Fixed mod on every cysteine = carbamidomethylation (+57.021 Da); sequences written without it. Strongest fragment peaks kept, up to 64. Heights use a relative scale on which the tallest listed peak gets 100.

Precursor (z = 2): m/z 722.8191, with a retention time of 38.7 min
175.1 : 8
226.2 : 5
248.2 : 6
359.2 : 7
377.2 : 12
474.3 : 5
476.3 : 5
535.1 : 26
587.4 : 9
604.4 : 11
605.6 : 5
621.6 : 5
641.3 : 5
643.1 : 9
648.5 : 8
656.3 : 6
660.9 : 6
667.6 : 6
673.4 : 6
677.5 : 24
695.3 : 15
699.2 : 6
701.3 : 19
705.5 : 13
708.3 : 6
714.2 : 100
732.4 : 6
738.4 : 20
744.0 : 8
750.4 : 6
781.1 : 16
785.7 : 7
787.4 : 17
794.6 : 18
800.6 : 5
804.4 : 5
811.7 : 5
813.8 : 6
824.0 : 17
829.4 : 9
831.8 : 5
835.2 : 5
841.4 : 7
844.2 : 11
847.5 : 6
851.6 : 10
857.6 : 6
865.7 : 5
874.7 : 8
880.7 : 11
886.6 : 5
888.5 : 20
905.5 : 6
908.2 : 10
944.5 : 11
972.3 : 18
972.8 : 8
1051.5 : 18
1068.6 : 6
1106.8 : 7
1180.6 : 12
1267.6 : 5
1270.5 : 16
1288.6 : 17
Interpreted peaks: [(175.1, "y1 +R"), (604.4, "y4 +ICR"), (804.4, "y6 +AE"), (905.5, "y7 +T"), (1068.6, "y8 +Y"), (535.1, "y8++"), (643.1, "y10++ +SE"), (248.2, "b2 +CS"), (377.2, "b3 +E"), (641.3, "b5 +YT"), (841.4, "b7 +AE"), (1270.5, "b10 +ICR"), (474.3, "y3-NH3"), (587.4, "y4-NH3"), (787.4, "y6-NH3"), (888.5, "y7-NH3"), (1051.5, "y8-NH3"), (1180.6, "y9-NH3"), (1267.6, "y10-NH3"), (359.2, "b3-H2O"), (714.2, "parent-H2O++"), (605.6, "y4 isotope")]
What it could be:
1. CSEYTAEICRR	0.99
PTMs: only the fixed ones | Calculated mass: 1443.6235 Da | Error: +0.1 ppm | Intensity explained: 44% | Bonds covered: 7 of 10 | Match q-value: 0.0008 | From protein: Isocitrate dehydrogenase [NAD] subunit, mitochondrial (IDH3A, A0A6J0T351) | Organism: Pogona vitticeps

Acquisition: This sample is of Pogona vitticeps origin. Proteins were digested with trypsin. Tandem mass spectra were obtained on Orbitrap Fusion Lumos. Fragment m/z values are accurate only to about 0.5.